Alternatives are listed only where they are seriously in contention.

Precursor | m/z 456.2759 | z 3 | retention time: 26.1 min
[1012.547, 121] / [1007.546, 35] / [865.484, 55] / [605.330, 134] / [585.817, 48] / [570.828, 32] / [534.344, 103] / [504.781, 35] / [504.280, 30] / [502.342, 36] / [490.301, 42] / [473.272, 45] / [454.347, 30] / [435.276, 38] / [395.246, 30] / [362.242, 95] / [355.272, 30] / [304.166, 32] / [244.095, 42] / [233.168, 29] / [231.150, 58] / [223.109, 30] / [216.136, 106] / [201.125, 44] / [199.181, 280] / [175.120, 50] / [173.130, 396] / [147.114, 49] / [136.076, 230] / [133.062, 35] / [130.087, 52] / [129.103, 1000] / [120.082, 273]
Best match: LIKFFIDQSKK
P(correct): 99%
Monoisotopic mass: 1365.8020 Da
Precursor error: +2.8 ppm
Share of listed intensity explained: 62%
Bond coverage: 7 of 10
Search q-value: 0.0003
Source protein: Heat shock protein 75 kDa, mitochondrial (TRAP1, Q12931)
Protein positions: 422-432
Protein's organism: Homo sapiens
Neutral mass: 1365.806 Da
Order not fixed by the main ion series: F5-I6, S9-K10
Marked peaks: 147.11 is y_1 | 362.24 is y_3 | 490.30 is y_4 | 605.33 is y_5 | 865.48 is y_7 | 1012.55 is y_8 | 570.83 is y_9^2 | 355.27 is b_3 | 502.34 is b_4 | 129.10 is y_1-18 | 130.09 is y_1-17 | 473.27 is y_4-17 | 199.18 is a_2 | 120.08 is immonium F

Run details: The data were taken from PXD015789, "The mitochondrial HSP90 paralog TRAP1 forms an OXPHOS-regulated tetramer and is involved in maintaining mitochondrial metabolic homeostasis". The sample was sourced from Homo sapiens. Experimental condition: strain: HEK293T; material: mitochondrial lysate pull-down; treatment: bait: TRAP1 wild type. Proteins were subjected to digestion with trypsin. The mass spectrometer used was Q Exactive, with HCD as the fragmentation method.